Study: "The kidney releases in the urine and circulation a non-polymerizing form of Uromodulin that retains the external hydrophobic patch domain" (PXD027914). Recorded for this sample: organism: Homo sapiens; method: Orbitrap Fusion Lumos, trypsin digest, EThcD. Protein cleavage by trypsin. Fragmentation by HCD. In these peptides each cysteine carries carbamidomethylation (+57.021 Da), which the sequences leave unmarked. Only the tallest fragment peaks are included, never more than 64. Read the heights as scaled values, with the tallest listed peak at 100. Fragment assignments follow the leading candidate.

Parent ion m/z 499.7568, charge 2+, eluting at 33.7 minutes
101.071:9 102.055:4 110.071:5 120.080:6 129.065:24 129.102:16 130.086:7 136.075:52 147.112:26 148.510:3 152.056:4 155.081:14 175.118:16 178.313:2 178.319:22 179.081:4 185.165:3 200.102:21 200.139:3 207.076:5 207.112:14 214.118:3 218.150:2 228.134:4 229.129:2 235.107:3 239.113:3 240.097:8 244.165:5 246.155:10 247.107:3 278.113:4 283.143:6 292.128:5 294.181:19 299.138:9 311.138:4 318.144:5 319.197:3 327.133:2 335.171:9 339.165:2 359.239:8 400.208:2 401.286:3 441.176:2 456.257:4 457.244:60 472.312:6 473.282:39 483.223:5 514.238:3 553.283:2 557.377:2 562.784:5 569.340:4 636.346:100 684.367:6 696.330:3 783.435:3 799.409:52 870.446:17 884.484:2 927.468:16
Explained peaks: 636.346 -> y5, 799.409 -> y6, 136.075 -> imm Y, 473.282 -> y4, 129.065 -> b2, 200.102 -> b3, 870.446 -> y7, 927.468 -> y8, 175.118 -> y1, 207.112 -> int. AY-CO, 246.155 -> y2, 101.071 -> a2, 299.138 -> int. YY-CO, 359.239 -> y3, 292.128 -> int. GAY, 228.134 -> int. NI, 278.113 -> int. YN, 456.257 -> y4-NH3, 200.139 -> int. NI-CO, 235.107 -> int. AY, 327.133 -> int. YY, 229.129 -> y2-NH3, 441.176 -> int. YYN, 400.208 -> y6 2+
Match: AGAYYNIAR
Estimated confidence: firm
Monoisotopic mass: 997.4981 Da
Share of listed intensity explained: 58%
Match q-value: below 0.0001
Observed mass: 997.499 Da